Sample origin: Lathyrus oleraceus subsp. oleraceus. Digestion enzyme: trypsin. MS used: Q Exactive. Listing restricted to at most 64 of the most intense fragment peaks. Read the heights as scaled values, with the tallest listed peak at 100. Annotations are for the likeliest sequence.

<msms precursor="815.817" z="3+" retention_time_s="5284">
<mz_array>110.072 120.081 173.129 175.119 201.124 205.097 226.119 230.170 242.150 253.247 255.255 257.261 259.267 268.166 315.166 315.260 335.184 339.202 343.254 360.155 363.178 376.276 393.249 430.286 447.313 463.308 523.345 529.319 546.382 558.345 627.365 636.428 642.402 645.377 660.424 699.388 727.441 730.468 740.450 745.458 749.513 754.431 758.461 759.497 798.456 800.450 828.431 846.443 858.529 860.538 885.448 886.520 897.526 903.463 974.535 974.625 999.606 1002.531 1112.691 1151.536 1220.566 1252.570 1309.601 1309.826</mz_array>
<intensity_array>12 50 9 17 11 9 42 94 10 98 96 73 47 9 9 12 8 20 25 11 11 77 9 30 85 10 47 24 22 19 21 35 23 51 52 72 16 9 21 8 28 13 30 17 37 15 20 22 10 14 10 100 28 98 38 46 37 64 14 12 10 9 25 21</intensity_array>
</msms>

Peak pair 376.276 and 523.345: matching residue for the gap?
gap=147.069; residue=phenylalanine (F); residue mass=147.068

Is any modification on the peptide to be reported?
Yes, modified as follows: a TMT 6/10/11-plex tag on the N-terminus and a TMT 6/10/11-plex tag on K18.

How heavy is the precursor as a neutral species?
M = (m/z − 1.00728) × 3 = 2444.429 Da.

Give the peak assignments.
376.276 = y1 +K[TMT6plex], 523.345 = y2 +F, 636.428 = y3 +L, 749.513 = y4 +L, 974.625 = y6 +PQ, 343.254 = b1 +[TMT6plex]-L, 430.286 = b2 +S, 558.345 = b3 +Q, 645.377 = b4 +S, 758.461 = b5 +I, 886.520 = b6 +Q, 999.606 = b7 +I, 1112.691 = b8 +L, 860.538 = y5-NH3, 627.365 = b4-H2O, 740.450 = b5-H2O, 315.260 = a1, 730.468 = a5, 858.529 = a6, 315.166 = internal-LSN, 339.202 = internal-PQL, 120.081 = Imm-F, 230.170 = whole tag

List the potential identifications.
[TMT6plex]-LSQSIQILSNSAPQLLFK[TMT6plex]
Confidence in the match: strong
Alternative assignments: none in contention